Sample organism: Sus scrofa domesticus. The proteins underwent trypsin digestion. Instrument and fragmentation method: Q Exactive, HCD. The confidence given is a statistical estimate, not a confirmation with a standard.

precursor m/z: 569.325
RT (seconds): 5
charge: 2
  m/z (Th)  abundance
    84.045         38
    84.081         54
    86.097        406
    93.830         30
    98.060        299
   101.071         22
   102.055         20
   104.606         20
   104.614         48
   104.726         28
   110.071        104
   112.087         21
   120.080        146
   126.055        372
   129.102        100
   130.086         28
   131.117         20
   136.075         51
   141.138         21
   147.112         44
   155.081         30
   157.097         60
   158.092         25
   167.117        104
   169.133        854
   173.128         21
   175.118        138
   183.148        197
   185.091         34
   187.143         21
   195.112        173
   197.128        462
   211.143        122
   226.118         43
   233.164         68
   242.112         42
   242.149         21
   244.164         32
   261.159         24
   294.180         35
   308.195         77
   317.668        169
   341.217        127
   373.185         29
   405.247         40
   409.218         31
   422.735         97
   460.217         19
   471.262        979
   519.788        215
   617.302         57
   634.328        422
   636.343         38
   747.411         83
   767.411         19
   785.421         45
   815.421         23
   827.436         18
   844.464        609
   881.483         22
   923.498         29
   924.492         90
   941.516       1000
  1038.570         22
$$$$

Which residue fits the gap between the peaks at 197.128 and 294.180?
The residue matching the gap of 97.052 is proline (P), residue mass 97.053.

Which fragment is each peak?
175.118 y1 | 409.218 y3 | 634.328 y5 | 317.668 y5^2 | 747.411 y6 | 844.464 y7 | 422.735 y7^2 | 941.516 y8 | 471.262 y8^2 | 1038.570 y9 | 519.788 y9^2 | 197.128 b2 | 294.180 b3 | 158.092 y1-NH3 | 617.302 y5-NH3 | 827.436 y7-NH3 | 923.498 y8-H2O | 924.492 y8-NH3 | 169.133 a2 | 167.117 int. PP-CO | 183.148 int. PL-CO | 195.112 int. PP | 211.143 int. PL | 226.118 int. PQ | 308.195 int. PPL | 373.185 int. PQF | 405.247 int. PPPL | 460.217 int. PQFS | 84.045 immonium Q-NH3 | 86.097 immonium L/I | 101.071 immonium Q | 112.087 immonium R-NH3 | 120.080 immonium F

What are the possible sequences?
VPPPLPQFSR (prob. 99%)

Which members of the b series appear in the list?
b2 and b3.

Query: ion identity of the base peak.
That peak, m/z 941.516, is y8: the last 8 residues (PPLPQFSR), charge 1+.